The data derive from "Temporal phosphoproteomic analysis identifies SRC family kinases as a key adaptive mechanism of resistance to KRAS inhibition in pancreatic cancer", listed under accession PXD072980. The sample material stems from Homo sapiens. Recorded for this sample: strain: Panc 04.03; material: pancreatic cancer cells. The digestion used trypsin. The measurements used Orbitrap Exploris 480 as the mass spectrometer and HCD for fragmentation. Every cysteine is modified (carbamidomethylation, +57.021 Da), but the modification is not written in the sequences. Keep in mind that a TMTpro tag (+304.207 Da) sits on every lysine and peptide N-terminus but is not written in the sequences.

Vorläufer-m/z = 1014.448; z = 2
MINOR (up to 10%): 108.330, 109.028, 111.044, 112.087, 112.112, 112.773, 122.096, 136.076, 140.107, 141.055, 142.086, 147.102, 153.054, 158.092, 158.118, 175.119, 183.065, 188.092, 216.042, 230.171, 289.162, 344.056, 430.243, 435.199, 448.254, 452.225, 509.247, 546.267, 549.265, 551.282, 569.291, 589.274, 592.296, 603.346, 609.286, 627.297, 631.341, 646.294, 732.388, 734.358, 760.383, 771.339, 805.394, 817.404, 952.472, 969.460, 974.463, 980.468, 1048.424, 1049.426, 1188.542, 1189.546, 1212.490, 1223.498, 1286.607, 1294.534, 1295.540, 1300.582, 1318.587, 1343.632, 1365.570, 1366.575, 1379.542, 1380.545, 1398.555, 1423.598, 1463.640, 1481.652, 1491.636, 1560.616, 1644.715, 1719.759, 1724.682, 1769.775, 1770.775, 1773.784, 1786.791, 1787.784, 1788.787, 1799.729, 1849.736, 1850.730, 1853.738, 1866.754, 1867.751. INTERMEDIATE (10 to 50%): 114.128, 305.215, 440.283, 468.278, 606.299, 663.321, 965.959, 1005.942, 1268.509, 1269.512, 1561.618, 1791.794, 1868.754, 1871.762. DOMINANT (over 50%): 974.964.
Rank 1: YYEGYY[Phospho]AAGPGYGGR
ID confidence: 99%
PTMs: phosphorylation on Y6
Molecular formula: C85[13C]7H124N19[15N]2O29P
Monoisotopic mass: 2026.8787 Da
Share of listed intensity explained: 36%
Bonds covered: 13 of 14
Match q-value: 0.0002
Source protein: Lipoma-preferred partner (LPP, Q93052)
Location: 296-310
Taxon: Homo sapiens
Measured neutral mass: 2026.881 Da
Peak assignments:
| m/z | ion |
|---|---|
| 468.278 | b1 |
| 1005.942 | p-NH3++ |
| 1268.509 | y12 |
| 663.321 | y7 |
| 440.283 | a1 |
| 606.299 | y6 |
| 305.215 | intact tag |
| 760.383 | b3 |
| 631.341 | b2 |
| 175.119 | y1 |
| 289.162 | y3 |
| 136.076 | Imm-Y |
| 1295.540 | b7 isotope |
| 452.225 | y4 |
| 734.358 | y8 |
| 980.468 | b5 |
| 805.394 | y9 |
| 646.294 | y7-NH3 |
| 817.404 | b4 |
| 1560.616 | y14 |
| 603.346 | a2 |
| 1294.534 | b7 |
| 952.472 | a5 |
| 112.087 | Imm-R-NH3 |
| 1049.426 | y10 isotope |
| 589.274 | y6-NH3 |
| 1223.498 | b6 |
| 1048.424 | y10 |
| 216.042 | Imm-Y(ph) |
| 158.092 | y1-NH3 |
| 1379.542 | y13-H2O |
| 509.247 | y5 |
| 732.388 | a3 |
| 1365.570 | b8 |
| 435.199 | y4-NH3 |